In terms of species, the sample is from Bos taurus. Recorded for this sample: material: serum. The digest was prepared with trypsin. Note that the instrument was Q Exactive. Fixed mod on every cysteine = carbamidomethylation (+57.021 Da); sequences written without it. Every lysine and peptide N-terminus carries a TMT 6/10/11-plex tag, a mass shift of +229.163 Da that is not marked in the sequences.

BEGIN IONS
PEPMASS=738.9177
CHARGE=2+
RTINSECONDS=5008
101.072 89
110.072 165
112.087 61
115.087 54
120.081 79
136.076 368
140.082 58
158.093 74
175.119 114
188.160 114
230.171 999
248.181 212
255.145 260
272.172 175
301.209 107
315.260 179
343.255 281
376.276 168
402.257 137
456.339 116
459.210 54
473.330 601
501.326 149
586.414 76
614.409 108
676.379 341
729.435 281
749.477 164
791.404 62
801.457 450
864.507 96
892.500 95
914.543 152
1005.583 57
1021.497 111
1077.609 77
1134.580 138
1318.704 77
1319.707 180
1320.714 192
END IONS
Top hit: LLTEDIYQPR [0.99]
Chemical formula: C64[13C]4H110N15[15N]O20; Calculated mass: 1475.8187 Da; Bond coverage: 8 of 9; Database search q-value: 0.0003; Taxon: Bos taurus; Precursor neutral mass: 1475.821 Da; Residues whose order the peaks leave open: T3-E4
Annotation: intact tag at 230.171 | b5 at 801.457 | imm. Y at 136.076 | y5 at 676.379 | b1 at 343.255 | y2-NH3 at 255.145 | a1 at 315.260 | y2 at 272.172 | b6 at 914.543 | y9 at 1134.580 | b2 at 456.339 | y1 at 175.119 | y8 at 1021.497 | imm. Q at 101.072 | b7 at 1077.609 | y1-NH3 at 158.093 | y6 at 791.404 | imm. R-NH3 at 112.087 | int. LTED at 459.210